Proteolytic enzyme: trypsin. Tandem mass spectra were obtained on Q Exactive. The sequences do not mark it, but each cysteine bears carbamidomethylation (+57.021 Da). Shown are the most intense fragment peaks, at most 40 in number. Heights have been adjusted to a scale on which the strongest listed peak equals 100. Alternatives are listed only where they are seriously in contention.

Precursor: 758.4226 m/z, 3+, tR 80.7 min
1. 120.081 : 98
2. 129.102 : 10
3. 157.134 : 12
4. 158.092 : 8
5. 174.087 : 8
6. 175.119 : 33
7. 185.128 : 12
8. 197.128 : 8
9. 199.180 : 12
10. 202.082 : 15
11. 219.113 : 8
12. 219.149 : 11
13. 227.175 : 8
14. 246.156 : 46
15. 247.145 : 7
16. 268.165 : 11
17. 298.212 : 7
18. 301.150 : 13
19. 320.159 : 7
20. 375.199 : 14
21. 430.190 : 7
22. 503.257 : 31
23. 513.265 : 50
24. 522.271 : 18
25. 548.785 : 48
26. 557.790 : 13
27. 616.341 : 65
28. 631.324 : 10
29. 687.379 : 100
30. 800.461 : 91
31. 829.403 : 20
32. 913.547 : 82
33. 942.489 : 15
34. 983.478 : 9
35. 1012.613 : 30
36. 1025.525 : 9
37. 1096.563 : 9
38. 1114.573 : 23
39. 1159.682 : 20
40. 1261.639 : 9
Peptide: NSVEKEAALTAFVLIALQEAR
Probability: 99%
Theoretical neutral mass: 2272.2427 Da
Precursor mass error: +1.4 ppm
Explained intensity: 96%
Precursor neutral mass: 2272.246 Da
Stretches of unproven order: N1-S2, K5-A8
Ions assigned:
m/z 120.081: Imm-F
m/z 157.134: int(AL-CO)
m/z 158.092: y1-NH3
m/z 174.087: a2
m/z 175.119: y1
m/z 185.128: int(AL)
m/z 199.180: int(LI-CO)
m/z 202.082: b2
m/z 219.113: int(AF)
m/z 219.149: int(FV-CO)
m/z 227.175: int(LI)
m/z 246.156: y2
m/z 247.145: int(FV)
m/z 298.212: int(LIA)
m/z 301.150: b3
m/z 320.159: int(TAF)
m/z 375.199: y3
m/z 430.190: b4
m/z 503.257: y4
m/z 513.265: b10-H2O^2+
m/z 522.271: b10^2+
m/z 548.785: b11-H2O^2+
m/z 557.790: b11^2+
m/z 616.341: y5
m/z 631.324: b12^2+
m/z 687.379: y6
m/z 800.461: y7
m/z 829.403: b8
m/z 913.547: y8
m/z 942.489: b9
m/z 1012.613: y9
m/z 1025.525: b10-H2O
m/z 1096.563: b11-H2O
m/z 1114.573: b11
m/z 1159.682: y10
m/z 1261.639: b12